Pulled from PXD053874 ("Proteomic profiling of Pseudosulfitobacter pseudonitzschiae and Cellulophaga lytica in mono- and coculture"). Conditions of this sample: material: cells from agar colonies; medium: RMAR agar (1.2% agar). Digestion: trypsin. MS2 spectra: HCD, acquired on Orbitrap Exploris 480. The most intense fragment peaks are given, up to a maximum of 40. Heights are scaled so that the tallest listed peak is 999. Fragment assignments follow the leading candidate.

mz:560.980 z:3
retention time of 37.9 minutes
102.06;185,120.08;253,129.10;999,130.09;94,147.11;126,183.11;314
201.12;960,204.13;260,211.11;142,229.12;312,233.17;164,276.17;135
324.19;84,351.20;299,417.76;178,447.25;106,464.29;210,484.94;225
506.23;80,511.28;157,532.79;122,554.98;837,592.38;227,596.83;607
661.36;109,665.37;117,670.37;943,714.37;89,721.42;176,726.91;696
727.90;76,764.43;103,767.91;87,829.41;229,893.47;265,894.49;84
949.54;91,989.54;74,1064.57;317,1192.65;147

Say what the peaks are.
147.11: y1 +K
204.13: y2 +G
351.20: y3 +F
464.29: y4 +I
592.38: y5 +K
721.42: y6 +E
417.76: y7++ +L
949.54: y8 +D
1064.57: y9 +D
532.79: y9++
1192.65: y10 +K
596.83: y10++
670.37: y11++ +F
447.25: y11+++
726.91: y12++ +I
484.94: y12+++
229.12: b2 +EV
767.91: b13++
129.10: y1-H2O
130.09: y1-NH3
661.36: y11-H2O++
211.11: b2-H2O
324.19: b3-H2O
714.37: b6-H2O
829.41: b7-H2O
102.06: a1
201.12: a2
554.98: parent-H2O+++
276.17: int. FK
506.23: int. FKDD
120.08: imm(F)

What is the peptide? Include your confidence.
EVIFKDDLEKIFGK (prob. 0.99)